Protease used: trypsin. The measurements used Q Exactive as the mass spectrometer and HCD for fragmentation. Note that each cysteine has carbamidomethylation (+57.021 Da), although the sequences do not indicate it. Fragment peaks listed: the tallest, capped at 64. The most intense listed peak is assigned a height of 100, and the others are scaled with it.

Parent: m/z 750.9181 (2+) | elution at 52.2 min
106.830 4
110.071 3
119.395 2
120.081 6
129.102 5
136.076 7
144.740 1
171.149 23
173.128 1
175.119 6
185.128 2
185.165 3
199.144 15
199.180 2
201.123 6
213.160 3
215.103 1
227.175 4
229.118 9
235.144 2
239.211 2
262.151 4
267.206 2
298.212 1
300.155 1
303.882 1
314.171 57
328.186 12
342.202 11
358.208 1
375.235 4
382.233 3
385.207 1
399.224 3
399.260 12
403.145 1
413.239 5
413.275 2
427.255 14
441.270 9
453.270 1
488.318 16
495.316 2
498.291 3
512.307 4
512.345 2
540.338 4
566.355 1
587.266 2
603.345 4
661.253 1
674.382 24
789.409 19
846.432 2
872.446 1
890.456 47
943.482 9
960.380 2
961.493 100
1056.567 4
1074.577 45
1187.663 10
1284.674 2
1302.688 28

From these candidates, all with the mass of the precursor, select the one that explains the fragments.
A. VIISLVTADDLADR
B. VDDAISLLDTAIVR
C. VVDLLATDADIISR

VVDLLATDADIISR, candidate C.

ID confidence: 99%
Fragment matches:
  175.119 y_1
  262.151 y_2
  375.235 y_3
  488.318 y_4
  603.345 y_5
  674.382 y_6
  789.409 y_7
  890.456 y_8
  961.493 y_9
  1074.577 y_10
  1187.663 y_11
  1302.688 y_12
  199.144 b_2
  314.171 b_3
  427.255 b_4
  540.338 b_5
  358.208 y_3-NH3
  872.446 y_8-H2O
  943.482 y_9-H2O
  1056.567 y_10-H2O
  1284.674 y_12-H2O
  171.149 a_2
  399.260 a_4
  512.345 a_5
  173.128 internal IS-CO
  185.128 internal LA
  199.180 internal LL-CO
  201.123 internal IS
  215.103 internal VD
  227.175 internal LL
  229.118 internal DL
  298.212 internal LLA
  300.155 internal ADI
  328.186 internal VDL
  342.202 internal DLL
  403.145 internal TDAD
  413.239 internal DLLA
  441.270 internal VDLL